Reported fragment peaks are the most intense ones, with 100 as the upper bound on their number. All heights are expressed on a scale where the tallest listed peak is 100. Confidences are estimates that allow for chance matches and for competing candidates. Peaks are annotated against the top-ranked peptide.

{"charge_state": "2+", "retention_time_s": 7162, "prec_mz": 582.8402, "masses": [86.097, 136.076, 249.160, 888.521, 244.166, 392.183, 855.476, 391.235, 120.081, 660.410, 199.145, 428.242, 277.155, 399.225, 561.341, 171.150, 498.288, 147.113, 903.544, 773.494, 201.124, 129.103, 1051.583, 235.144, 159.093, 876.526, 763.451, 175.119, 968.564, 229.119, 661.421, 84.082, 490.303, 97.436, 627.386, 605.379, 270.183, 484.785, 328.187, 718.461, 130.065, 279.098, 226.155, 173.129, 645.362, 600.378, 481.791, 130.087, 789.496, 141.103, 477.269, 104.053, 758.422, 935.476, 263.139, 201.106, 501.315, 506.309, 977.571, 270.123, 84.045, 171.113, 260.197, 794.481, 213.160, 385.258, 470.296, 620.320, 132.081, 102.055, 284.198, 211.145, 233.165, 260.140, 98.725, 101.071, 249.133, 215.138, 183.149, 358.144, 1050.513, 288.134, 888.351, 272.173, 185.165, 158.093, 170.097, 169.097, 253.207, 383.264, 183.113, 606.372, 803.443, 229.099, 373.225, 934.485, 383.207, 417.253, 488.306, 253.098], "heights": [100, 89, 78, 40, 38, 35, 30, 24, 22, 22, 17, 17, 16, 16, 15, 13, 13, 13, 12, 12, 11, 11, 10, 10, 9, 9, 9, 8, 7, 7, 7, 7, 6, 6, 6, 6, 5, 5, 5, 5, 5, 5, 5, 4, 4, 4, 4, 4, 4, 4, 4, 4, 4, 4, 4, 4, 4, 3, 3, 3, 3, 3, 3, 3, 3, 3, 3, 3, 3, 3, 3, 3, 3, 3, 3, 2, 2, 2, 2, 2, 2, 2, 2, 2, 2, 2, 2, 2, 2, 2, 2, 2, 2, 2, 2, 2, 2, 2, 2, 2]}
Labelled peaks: 147.113 -> y1; 244.166 -> y2; 391.235 -> y3; 490.303 -> y4; 561.341 -> y5; 660.410 -> y6; 773.494 -> y7; 888.521 -> y8; 1051.583 -> y9; 277.155 -> b2; 392.183 -> b3; 129.103 -> y1-H2O; 130.087 -> y1-NH3; 226.155 -> y2-H2O; 373.225 -> y3-H2O; 249.160 -> a2; 171.113 -> internal VA; 185.165 -> internal IV-CO; 201.124 -> internal DI-CO; 213.160 -> internal IV; 229.119 -> internal DI; 270.183 -> internal VAV; 279.098 -> internal YD; 284.198 -> internal IVA; 328.187 -> internal DIV; 383.264 -> internal IVAV; 399.225 -> internal DIVA; 417.253 -> internal VAVF; 84.082 -> immonium K-NH3; 86.097 -> immonium L/I; 120.081 -> immonium F; 136.076 -> immonium Y
What it could be:
  LYDIVAVFPK	very strong, 99%
Modified residues: none
Chemical formula: C58H89N11O14
Calculated mass: 1163.6590 Da
Precursor error: +5.8 ppm
Source protein: Ribonuclease P protein subunit p30 (Rpp30, O88796)
Protein positions: 99-108
Residues the ladder does not order: none

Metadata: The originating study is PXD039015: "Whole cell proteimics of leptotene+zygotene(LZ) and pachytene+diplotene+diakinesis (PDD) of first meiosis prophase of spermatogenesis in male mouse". Sampled organism(s): Mus musculus. The protease here was trypsin. Note that the data were acquired on Q Exactive Plus with HCD fragmentation.